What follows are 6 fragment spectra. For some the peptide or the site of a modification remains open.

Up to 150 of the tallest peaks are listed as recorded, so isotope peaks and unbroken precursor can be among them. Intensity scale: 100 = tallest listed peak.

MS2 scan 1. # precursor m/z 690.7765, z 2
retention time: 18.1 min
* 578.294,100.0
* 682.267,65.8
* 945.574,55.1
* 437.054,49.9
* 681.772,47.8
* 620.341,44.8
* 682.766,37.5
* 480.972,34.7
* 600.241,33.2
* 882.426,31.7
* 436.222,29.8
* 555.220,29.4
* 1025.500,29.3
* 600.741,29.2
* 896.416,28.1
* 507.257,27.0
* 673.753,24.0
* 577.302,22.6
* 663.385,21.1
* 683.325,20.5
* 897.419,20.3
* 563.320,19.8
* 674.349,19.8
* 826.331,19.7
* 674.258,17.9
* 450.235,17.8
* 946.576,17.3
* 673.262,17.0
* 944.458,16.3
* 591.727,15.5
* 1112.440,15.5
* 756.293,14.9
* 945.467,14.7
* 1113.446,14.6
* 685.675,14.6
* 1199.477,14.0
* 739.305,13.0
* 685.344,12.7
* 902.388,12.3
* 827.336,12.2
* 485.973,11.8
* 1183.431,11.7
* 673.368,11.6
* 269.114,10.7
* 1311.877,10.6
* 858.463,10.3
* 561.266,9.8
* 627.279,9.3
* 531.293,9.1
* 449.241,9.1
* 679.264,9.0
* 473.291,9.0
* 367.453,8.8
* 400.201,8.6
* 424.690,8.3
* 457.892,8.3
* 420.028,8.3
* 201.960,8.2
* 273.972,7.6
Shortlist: {"YNNYSNNNQSY": 0.80}
Peak labels: 269.114: y2, 555.220: b4, 681.772: prec-H2O²⁺, 682.267: prec-NH3²⁺, 682.766: prec-NH3²⁺ iso1, 739.305: y6, 756.293: b6, 826.331: y7, 827.336: y7 iso1, 1112.440: b9, 1113.446: b9 iso1, 1199.477: b10

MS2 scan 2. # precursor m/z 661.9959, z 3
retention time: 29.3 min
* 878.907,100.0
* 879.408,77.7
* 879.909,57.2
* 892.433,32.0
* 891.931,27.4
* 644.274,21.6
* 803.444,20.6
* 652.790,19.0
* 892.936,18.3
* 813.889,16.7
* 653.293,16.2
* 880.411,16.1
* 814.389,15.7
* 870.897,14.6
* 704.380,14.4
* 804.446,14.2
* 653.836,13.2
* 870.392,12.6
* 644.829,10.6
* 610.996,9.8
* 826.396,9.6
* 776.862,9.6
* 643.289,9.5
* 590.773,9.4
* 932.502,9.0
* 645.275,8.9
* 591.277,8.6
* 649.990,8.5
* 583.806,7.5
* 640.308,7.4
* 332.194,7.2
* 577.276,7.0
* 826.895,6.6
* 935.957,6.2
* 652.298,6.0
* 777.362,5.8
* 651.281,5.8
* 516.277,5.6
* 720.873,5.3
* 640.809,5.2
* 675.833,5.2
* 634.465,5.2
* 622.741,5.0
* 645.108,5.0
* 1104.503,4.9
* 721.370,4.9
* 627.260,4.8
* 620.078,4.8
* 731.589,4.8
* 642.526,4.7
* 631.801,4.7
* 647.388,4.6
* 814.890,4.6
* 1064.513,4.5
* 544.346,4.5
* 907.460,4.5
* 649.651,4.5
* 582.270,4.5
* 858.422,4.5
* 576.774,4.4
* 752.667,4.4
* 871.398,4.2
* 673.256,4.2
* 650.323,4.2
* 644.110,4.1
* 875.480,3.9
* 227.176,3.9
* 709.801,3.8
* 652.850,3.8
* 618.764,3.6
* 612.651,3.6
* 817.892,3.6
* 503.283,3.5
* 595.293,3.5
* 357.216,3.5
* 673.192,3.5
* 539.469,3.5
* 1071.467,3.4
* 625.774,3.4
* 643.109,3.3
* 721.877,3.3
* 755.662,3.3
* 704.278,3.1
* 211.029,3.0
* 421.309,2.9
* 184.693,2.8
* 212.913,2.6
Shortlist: {"IISEQHDNGWVC(+57.02)LVGQK picked at isotope +1": 0.85}
Explained intensity: 48%
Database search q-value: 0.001
Peak labels: 227.176: b2, 332.194: y3, 544.346: y5, 590.773: b10²⁺, 591.277: b10²⁺ iso1, 640.308: b11²⁺, 640.809: b11²⁺ iso1, 704.380: y6, 776.862: b13²⁺, 777.362: b13²⁺ iso1, 803.444: y7, 804.446: y7 iso1, 817.892: b14-NH3²⁺, 826.396: b14²⁺, 826.895: b14²⁺ iso1, 870.392: y15-NH3²⁺, 870.897: y15-NH3²⁺ iso1, 871.398: y15-NH3²⁺ iso2, 878.907: y15²⁺, 879.408: y15²⁺ iso1, 879.909: y15²⁺ iso2, 880.411: y15²⁺ iso3

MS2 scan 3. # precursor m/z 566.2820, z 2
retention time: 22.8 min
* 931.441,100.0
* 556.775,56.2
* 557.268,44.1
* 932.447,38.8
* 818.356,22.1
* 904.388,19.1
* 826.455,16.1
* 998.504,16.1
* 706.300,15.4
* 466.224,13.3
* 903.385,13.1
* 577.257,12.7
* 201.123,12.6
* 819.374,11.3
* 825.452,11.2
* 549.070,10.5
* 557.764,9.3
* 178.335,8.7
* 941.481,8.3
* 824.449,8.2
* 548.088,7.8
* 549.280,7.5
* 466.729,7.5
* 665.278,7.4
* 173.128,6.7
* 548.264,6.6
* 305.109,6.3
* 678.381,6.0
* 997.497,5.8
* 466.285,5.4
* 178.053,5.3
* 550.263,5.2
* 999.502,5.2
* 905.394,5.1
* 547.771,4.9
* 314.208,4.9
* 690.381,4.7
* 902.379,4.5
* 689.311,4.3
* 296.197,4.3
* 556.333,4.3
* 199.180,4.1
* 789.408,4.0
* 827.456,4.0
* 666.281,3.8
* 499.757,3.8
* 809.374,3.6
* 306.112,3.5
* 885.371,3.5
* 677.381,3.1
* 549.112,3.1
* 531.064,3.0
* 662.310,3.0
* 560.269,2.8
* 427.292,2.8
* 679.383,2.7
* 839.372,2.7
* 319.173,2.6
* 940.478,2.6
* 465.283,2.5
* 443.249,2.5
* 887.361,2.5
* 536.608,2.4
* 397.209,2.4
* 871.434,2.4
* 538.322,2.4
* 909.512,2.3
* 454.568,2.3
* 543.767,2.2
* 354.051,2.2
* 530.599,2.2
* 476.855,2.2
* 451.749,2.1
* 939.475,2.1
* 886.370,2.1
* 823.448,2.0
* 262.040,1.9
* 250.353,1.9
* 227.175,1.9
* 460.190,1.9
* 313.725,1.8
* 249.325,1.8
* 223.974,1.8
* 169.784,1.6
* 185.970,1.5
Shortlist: {"TVIEEYSYK": 0.98}
Mass error: -0.1 ppm
Explained intensity: 33%
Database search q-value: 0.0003
Specificity: one end was not made by the enzyme
Peak labels: 173.128: a2, 201.123: b2, 296.197: b3-H2O, 314.208: b3, 397.209: y3, 443.249: b4, 466.224: y7²⁺, 466.729: y7²⁺ iso1, 560.269: y4, 689.311: y5, 818.356: y6, 931.441: y7, 932.447: y7 iso1

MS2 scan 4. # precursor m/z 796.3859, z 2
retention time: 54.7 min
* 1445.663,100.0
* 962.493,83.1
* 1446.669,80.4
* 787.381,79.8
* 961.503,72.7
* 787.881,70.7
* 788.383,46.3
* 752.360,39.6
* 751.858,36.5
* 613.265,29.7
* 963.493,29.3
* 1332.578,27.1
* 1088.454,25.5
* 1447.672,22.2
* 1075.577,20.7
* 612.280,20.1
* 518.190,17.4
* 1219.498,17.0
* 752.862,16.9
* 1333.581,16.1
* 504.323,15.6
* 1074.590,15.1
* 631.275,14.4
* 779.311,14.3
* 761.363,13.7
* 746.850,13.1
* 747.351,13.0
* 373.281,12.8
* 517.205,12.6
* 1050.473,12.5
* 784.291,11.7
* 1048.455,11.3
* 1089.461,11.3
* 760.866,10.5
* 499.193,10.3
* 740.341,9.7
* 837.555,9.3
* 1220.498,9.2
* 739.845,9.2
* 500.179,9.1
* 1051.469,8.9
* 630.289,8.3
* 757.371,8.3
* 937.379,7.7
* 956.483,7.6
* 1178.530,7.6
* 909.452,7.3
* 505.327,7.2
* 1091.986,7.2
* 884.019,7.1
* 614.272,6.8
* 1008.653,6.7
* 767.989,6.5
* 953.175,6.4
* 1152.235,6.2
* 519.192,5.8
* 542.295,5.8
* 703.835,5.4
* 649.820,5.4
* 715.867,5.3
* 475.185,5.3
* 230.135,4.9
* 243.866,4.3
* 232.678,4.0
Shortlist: {"DLGC(+57.02)ALN(+0.98)DIDMLLK": 0.50}
Peak labels: 373.281: y3, 475.185: internal DIDM, 499.193: b5-H2O, 504.323: y4, 505.327: y4 iso1, 517.205: b5, 612.280: b6-H2O, 630.289: b6, 787.381: prec-H2O²⁺, 787.881: prec-H2O²⁺ iso1, 788.383: prec-H2O²⁺ iso2, 962.493: y8, 963.493: y8 iso1, 1075.577: y9, 1088.454: b10, 1089.461: b10 iso1, 1219.498: b11, 1220.498: b11 iso1, 1332.578: b12, 1333.581: b12 iso1, 1445.663: b13, 1446.669: b13 iso1, 1447.672: b13 iso2

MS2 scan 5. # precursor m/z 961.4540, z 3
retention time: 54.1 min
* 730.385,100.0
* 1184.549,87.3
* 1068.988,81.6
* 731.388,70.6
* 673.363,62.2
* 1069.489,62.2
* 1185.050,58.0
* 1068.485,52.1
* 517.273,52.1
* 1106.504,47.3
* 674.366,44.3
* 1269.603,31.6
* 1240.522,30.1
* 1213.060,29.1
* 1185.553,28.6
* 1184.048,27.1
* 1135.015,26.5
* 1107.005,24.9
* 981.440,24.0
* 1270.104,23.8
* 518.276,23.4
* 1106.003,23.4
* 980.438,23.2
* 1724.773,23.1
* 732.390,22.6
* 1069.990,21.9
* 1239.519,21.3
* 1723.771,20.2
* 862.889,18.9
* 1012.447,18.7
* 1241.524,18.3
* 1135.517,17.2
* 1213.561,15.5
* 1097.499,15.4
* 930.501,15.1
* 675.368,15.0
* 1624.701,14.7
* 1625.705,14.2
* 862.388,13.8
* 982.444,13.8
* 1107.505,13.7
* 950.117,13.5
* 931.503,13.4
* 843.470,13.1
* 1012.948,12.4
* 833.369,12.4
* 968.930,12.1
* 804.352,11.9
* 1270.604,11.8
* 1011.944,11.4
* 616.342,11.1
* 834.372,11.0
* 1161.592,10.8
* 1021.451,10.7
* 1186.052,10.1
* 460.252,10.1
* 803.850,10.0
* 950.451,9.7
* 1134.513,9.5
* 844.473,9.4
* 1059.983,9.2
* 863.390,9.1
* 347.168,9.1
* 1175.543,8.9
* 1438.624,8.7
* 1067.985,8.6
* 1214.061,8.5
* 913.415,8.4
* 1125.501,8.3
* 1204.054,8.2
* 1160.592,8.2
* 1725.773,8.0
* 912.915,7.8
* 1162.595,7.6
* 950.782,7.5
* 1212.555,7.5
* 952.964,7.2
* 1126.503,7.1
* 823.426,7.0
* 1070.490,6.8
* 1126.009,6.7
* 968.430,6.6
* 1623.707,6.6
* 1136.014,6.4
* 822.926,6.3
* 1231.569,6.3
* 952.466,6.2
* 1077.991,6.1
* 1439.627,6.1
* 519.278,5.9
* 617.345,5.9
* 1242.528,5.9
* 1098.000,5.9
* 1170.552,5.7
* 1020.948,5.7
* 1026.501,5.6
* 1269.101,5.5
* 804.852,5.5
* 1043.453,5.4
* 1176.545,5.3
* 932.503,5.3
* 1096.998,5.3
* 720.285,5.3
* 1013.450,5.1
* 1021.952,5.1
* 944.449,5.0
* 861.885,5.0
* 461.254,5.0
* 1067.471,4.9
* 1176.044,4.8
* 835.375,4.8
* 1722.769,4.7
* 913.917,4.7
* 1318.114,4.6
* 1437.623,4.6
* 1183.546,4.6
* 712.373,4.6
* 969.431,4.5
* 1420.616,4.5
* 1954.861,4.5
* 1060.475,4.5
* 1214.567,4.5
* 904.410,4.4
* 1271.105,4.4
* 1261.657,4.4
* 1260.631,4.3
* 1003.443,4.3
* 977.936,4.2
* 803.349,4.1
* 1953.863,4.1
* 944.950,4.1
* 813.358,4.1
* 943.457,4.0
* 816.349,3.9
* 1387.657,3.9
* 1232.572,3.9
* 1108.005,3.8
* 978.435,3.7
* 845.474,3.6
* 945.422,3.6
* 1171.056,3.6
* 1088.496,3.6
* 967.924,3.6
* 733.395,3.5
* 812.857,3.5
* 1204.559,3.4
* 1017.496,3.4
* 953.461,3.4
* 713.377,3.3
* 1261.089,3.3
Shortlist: {"TPDYNELFSGDPTWVTESIGGVGIDGR": 0.98}
Mass error: -0.2 ppm
Explained intensity: 36%
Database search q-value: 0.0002
Peak labels: 347.168: y3, 460.252: y4, 461.254: y4 iso1, 517.273: y5, 518.276: y5 iso1, 519.278: y5 iso2, 616.342: y6, 617.345: y6 iso1, 673.363: y7, 674.366: y7 iso1, 675.368: y7 iso2, 712.373: y8-H2O, 713.377: y8-H2O iso1, 720.285: b6, 730.385: y8, 731.388: y8 iso1, 732.390: y8 iso2, 733.395: y8 iso3, 816.349: b7-NH3, 833.369: b7, 834.372: b7 iso1, 835.375: b7 iso2, 843.470: y9, 844.473: y9 iso1, 845.474: y9 iso2, 930.501: y10, 931.503: y10 iso1, 932.503: y10 iso2, 943.457: y19-NH3²⁺, 980.438: b8, 981.440: b8 iso1, 982.444: b8 iso2, 1067.471: b9, 1160.592: y12, 1161.592: y12 iso1, 1162.595: y12 iso2, 1239.519: b11, 1240.522: b11 iso1, 1241.524: b11 iso2, 1242.528: b11 iso3, 1437.623: b13, 1623.707: b14, 1722.769: b15

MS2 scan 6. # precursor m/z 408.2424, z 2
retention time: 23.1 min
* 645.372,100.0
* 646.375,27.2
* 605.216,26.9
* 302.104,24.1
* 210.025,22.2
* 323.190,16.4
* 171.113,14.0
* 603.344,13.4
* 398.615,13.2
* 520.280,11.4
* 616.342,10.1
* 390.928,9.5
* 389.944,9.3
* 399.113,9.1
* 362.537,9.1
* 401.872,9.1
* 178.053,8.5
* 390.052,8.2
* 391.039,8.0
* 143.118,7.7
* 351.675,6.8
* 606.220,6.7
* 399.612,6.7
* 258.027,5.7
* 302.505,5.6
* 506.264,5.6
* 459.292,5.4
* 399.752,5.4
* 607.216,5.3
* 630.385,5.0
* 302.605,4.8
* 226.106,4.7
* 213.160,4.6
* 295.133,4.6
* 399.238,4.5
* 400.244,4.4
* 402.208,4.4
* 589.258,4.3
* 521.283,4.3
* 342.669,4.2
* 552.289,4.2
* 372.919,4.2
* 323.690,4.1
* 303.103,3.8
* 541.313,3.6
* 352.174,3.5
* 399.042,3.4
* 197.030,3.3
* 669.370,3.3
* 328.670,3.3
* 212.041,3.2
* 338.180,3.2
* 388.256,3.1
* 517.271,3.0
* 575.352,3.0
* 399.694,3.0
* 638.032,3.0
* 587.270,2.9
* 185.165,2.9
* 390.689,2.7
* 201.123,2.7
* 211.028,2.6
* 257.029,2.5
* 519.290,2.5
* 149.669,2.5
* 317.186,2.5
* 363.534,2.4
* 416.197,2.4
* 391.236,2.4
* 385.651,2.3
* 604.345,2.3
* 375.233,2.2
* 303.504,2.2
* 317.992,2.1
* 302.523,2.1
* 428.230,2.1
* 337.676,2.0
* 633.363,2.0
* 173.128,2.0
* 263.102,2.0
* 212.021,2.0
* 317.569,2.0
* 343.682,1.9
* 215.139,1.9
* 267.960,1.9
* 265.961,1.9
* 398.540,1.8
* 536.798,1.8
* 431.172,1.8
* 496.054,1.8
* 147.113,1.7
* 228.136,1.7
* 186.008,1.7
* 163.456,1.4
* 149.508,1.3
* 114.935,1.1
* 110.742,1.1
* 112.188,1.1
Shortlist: {"AVWAIQK": 0.85}
Mass error: +0.2 ppm
Explained intensity: 32%
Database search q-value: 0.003
Specificity: one end was not made by the enzyme
Peak labels: 143.118: a2, 147.113: y1, 171.113: b2, 323.190: y5²⁺, 323.690: y5²⁺ iso1, 388.256: y3, 399.238: prec-H2O²⁺, 428.230: b4, 459.292: y4, 541.313: b5, 645.372: y5, 646.375: y5 iso1, 669.370: b6

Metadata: Species of origin: Staphylococcus aureus. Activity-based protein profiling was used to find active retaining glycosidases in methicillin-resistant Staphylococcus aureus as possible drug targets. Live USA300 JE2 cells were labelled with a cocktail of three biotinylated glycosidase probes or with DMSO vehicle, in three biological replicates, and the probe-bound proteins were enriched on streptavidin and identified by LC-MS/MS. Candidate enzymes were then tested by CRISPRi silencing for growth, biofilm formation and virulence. Sample details: strain: USA300 JE2; material: cells; medium: tryptic soy agar with 100 mM MgCl2; time: 24 h growth; extract: streptavidin enrichment of probe-labelled proteins. Proteins were digested with trypsin. Mass spectrometer: LTQ Orbitrap. Fragmentation method: CID.